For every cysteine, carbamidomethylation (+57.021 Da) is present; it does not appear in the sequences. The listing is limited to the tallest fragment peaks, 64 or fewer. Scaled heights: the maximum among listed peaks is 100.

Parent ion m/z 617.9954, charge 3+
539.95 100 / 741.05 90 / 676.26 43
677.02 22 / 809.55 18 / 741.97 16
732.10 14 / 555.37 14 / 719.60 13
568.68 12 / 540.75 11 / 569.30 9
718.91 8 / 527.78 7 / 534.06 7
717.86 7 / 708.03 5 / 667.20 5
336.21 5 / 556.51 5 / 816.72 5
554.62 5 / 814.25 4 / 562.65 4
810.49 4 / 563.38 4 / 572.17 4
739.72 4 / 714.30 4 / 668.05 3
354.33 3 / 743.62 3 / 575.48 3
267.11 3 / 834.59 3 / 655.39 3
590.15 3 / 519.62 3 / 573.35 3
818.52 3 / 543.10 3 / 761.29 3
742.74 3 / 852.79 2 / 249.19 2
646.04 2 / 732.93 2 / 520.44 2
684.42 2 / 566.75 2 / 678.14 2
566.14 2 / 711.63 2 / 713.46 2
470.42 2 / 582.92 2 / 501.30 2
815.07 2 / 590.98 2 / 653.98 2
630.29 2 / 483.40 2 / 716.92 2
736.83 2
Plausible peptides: {"FSHEEIAMATVTALR(+10.01)R(+10.01)": "99%"}
Formula: C67[13C]12H130N16[15N]8O24S | Intensity explained: 56% | Bonds covered: 6 of 15 | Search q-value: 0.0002 | From protein: Fructose-bisphosphate aldolase A (ALDOA, P04075) | Protein's organism: Homo sapiens | Neutral mass: 1850.964 Da | Order not fixed by the main ion series: E5-I6, M8-R16
Fragment assignments: 539.95: y14³⁺; 555.37: y10²⁺; 569.30: y15³⁺; 676.26: y12²⁺; 732.10: y13-H2O²⁺; 741.05: y13²⁺; 809.55: y14²⁺; 814.25: b7; 815.07: b7 iso1; 818.52: y7-H2O

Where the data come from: Taxonomy: Homo sapiens. Experimental condition: strain: RPE-1; material: cell lysate; extract: GFP nanotrap immunoprecipitation; silac channels: GFP (light), GFP-SNX3 (medium), GFP-SNX12 (heavy). Protease: trypsin. Acquisition details: instrument LTQ Orbitrap Velos, fragmentation CID. Fragment m/z values are accurate only to about 0.5.